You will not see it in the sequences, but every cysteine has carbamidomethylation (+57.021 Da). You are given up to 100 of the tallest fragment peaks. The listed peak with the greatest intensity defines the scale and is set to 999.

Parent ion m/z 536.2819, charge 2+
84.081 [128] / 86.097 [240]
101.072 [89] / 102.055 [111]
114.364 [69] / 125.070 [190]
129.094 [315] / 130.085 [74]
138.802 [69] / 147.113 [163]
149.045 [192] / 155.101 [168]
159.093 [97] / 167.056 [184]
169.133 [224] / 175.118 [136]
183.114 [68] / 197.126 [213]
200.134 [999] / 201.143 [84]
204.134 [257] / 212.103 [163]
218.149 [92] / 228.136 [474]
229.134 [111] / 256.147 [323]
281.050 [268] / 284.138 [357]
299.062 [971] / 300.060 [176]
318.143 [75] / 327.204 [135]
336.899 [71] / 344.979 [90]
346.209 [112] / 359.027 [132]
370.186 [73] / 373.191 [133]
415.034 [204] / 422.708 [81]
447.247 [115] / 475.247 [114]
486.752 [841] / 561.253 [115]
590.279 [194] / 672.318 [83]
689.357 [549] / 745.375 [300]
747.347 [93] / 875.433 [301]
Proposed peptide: VPWVDRDGK (prob. 0.99)
Mods: none
Elemental formula: C48H74N14O14
Precursor mass error: -1.5 ppm
Intensity explained: 30%
Cleavages seen: 6 of 8
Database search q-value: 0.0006
From protein: Glutamate dehydrogenase (gdhA, A0A0H2ZR49)
Protein positions: 66-74
Protein's organism: Streptococcus pneumoniae
Measured neutral mass: 1070.549 Da
Stretches of unproven order: D5-D7
Peak identities: y1 147.11 | y2 204.13 | y5 590.28 | y6 689.36 | y7 875.43 | y8^2 486.75 | b2 197.13 | y1-NH3 130.09 | y4-H2O^2 229.13 | y6-NH3 672.32 | a2 169.13 | Imm-K-NH3 84.08 | Imm-W 159.09

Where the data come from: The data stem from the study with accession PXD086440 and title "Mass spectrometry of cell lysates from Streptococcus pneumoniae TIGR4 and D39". The study covers Streptococcus pneumoniae TIGR4 and Streptococcus pneumoniae D39. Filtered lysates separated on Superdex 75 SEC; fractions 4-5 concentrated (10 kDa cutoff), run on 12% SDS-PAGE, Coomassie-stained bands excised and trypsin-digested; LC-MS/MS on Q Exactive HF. The sample: strain: TIGR4; genotype: wild type; material: cell lysate; extract: size-exclusion fractions 4-5, >10 kDa, SDS-PAGE band. Enzyme used for proteolysis: trypsin. The spectra were recorded on Q Exactive HF.